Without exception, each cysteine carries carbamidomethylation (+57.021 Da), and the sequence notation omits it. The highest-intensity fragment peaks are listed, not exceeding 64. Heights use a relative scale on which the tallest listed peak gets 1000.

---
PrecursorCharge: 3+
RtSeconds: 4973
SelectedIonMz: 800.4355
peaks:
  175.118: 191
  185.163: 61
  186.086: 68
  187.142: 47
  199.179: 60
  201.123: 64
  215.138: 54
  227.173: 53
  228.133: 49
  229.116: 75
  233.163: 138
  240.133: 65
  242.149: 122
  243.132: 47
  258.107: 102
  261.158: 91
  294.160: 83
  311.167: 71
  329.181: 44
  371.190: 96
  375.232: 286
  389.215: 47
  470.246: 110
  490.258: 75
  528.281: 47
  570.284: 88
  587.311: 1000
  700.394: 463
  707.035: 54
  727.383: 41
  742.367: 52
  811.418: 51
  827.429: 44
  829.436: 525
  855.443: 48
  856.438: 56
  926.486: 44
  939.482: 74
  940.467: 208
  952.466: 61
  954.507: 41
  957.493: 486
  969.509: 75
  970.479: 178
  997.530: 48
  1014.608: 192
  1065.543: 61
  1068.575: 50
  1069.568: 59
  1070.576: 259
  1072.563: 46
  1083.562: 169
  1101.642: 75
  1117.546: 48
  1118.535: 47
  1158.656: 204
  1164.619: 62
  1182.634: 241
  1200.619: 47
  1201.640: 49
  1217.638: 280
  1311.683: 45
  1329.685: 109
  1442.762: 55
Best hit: EKGLEGQLDLVFLQELPDSLR - confident, 99%
Modified residues: none
Calculated mass: 2398.2744 Da
Mass error: +4.3 ppm
Share of listed intensity explained: 79%
Neutral mass: 2398.285 Da
Order taken from the database: E1-Q7, S19-L20
Fragment assignments:
175.12 y1
186.09 int. GQ
201.12 int. SL
215.14 int. LE-CO
229.12 int. LD
233.16 int. FL-CO
240.13 b2-H2O
242.15 int. QL
243.13 int. LE
258.11 int. QE
261.16 int. FL
294.16 y5++
371.19 int. LQE
375.23 y3
389.22 int. FLQ
470.25 y8-H2O++
490.26 y4
570.28 y5-NH3
587.31 y5
700.39 y6
742.37 b7
811.42 y7-H2O
829.44 y7
855.44 b8
939.48 y8-H2O
940.47 y8-NH3
952.47 b9-H2O
957.49 y8
970.48 b9
1065.54 b10-H2O
1070.58 y9
1083.56 b10
1164.62 b11-H2O
1182.63 b11
1200.62 y10-NH3
1217.64 y10
1311.68 b12-H2O
1329.69 b12

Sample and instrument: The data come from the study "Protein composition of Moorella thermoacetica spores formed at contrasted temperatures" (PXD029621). Source species: Moorella thermoacetica ATCC 39073. The study asks how sporulation temperature affects the structure and protein composition of Moorella thermoacetica spores. Spores were produced at the optimal (55 °C) or low-limit (45 °C) temperature, and total spore protein extracts were compared by label-free shotgun proteomics on three biological replicates per temperature. Conditions of this sample: strain: ATCC 39073; material: spores; treatment: sporulation at 55 °C; medium: meat liver agar; extract: total spore protein extract. Proteins were digested with trypsin. The measurements used Exactive Plus as the mass spectrometer and HCD for fragmentation.